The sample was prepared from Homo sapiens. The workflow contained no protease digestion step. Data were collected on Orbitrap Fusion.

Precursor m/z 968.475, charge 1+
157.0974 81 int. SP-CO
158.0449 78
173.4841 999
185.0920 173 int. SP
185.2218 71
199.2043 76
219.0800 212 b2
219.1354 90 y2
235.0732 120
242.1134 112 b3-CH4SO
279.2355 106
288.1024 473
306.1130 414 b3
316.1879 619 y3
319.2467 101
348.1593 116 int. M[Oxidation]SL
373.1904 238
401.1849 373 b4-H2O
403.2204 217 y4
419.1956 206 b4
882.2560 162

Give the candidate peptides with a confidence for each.
1. AM[Oxidation]SLFSPSI, probability 99%

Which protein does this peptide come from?
Mediator of RNA polymerase II transcription subunit 13 (MED13, Q9UHV7), residues 744 to 752.

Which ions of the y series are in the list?
y2, y3 and y4.